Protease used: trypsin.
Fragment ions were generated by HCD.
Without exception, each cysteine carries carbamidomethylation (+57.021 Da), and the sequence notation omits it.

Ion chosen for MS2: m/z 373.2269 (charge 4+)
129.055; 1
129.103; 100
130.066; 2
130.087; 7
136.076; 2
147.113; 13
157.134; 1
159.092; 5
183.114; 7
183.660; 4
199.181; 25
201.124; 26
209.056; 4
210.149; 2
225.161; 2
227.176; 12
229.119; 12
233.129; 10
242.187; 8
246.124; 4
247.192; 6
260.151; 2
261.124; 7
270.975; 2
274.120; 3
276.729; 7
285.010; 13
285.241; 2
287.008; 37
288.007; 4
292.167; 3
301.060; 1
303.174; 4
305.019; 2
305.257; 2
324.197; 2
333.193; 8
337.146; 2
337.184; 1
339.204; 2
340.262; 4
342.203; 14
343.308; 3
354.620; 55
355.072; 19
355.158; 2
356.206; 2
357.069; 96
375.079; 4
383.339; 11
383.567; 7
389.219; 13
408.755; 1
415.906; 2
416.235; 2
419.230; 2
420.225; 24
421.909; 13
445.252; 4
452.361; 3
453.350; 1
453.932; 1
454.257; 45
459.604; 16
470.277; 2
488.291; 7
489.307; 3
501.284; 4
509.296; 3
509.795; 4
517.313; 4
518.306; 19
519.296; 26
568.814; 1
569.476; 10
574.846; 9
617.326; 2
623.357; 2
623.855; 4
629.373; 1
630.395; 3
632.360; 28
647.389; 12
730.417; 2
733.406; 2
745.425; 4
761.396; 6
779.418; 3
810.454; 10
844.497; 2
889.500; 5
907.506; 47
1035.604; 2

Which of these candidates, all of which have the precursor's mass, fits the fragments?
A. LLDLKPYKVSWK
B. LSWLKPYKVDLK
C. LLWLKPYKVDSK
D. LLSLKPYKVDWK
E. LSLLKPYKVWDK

Option A. b and y ions that find a matching peak: 20 for A, 3 for B, 5 for C, 6 for D and 3 for E.

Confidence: 0.99
Peak labels: 129.103 y1-H2O, 130.087 y1-NH3, 136.076 immonium Y, 147.113 y1, 159.092 immonium W, 199.181 a2, 201.124 int LD-CO, 227.176 b2, 229.119 int LD, 233.129 int PY-CO, 242.187 int LK, 246.124 int SW-CO, 260.151 y4^2, 261.124 int PY, 274.120 int SW, 292.167 int YK, 303.174 y7^3, 324.197 y5^2, 333.193 y2, 342.203 b3, 383.567 y9^3, 389.219 int KPY, 420.225 y3, 421.909 y10^3, 445.252 y7-H2O^2, 454.257 y7^2, 459.604 y11^3, 488.291 int PYKV, 501.284 y4-H2O, 509.296 y8-H2O^2, 509.795 y8-NH3^2, 517.313 int KPYK, 518.306 y8^2, 519.296 y4, 574.846 y9^2, 623.357 y10-H2O^2, 629.373 y5-H2O, 632.360 y10^2, 647.389 y5, 761.396 int PYKVSW, 810.454 y6, 889.500 y7-H2O, 907.506 y7, 1035.604 y8